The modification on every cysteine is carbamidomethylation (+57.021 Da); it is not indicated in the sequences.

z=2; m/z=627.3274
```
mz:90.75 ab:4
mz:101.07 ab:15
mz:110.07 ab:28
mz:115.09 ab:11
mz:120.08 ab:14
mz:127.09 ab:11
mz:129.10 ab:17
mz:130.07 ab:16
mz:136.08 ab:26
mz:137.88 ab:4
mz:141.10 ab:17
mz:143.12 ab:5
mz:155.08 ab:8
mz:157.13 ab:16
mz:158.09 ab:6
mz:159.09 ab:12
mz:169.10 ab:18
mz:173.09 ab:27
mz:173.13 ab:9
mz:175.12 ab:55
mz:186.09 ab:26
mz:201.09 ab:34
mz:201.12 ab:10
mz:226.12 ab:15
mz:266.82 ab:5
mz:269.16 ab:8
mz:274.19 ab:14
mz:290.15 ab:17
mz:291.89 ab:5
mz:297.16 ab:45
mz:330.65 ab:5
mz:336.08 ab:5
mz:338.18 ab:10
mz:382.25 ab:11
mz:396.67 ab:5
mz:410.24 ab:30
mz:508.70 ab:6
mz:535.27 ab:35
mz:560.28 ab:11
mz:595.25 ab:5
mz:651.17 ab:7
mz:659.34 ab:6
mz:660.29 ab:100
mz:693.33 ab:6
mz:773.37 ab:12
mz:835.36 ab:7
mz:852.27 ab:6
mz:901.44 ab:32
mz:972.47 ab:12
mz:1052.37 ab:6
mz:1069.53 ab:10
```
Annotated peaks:
mz,ion
157.13,a_2
158.09,y_1-NH3
175.12,y_1
226.12,int PAG
290.15,y_2
297.16,int PAGA
330.65,y_6++
382.25,a_5
410.24,b_5
535.27,y_11++
660.29,y_6
901.44,y_9
972.47,y_10
1069.53,y_11
Peptide: AIPAGALPASDDR, 99%
Modifications: none
Molecular formula: C53H88N16O19
Theoretical neutral mass: 1252.6412 Da
Error: -0.7 ppm
Share of listed intensity explained: 47%
Neutral mass: 1252.640 Da

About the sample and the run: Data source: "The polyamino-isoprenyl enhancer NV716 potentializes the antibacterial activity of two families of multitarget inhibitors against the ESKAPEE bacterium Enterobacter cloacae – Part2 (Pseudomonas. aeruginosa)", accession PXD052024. The material is from Pseudomonas aeruginosa BWHPSA046. Conditions of this sample: strain: PAO1; material: total cell lysate; extract: streptavidin enrichment of desthiobiotin-clicked proteins. enzyme=trypsin. The spectra were recorded on Q Exactive Plus. The peak lists were processed by MaxQuant, which moves fragments of known charge to their 1+ m/z.